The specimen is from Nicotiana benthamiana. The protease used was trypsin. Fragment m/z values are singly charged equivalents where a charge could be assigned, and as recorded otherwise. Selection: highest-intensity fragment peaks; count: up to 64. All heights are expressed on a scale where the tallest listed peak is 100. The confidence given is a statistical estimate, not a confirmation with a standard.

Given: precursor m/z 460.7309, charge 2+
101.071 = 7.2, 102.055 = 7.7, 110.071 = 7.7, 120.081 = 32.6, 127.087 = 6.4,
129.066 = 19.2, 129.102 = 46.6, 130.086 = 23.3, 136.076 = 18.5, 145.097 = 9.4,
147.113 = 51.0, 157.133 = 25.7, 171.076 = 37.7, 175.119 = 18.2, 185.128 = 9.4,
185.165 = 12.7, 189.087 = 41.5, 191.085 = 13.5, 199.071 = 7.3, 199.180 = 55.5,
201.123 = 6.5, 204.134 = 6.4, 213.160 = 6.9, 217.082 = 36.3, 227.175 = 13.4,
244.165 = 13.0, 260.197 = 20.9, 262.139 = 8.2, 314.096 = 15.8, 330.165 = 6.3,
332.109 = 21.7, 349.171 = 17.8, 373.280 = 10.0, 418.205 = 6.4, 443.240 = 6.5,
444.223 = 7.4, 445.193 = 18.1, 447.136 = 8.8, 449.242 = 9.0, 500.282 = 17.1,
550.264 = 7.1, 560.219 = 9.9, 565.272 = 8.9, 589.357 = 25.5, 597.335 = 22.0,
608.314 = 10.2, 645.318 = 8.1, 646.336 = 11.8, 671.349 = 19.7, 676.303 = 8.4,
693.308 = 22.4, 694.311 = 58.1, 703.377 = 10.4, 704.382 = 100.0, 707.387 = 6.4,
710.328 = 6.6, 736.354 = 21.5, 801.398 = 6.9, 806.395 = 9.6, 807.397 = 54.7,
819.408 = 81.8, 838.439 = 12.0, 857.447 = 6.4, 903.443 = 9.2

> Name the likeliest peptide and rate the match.
* TDDSELIK (confidence 0.99)

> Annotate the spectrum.
y1+: 147.113
y2+: 260.197
y3+: 373.280
y5+: 589.357
y6+: 704.382
y7+: 819.408
b2+: 217.082
b3+: 332.109
y1-H2O+: 129.102
y1-NH3+: 130.086
y7-H2O+: 801.398
b2-H2O+: 199.071
b3-H2O+: 314.096
a2+: 189.087
internal-SEL: 330.165
internal-DSEL: 445.193
internal-DDSE: 447.136
imm E: 102.055

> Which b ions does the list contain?
b2 and b3.

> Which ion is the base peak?
The peak at m/z 704.382 is the ion y6+, which here means the last 6 residues (DSELIK), charge 1+.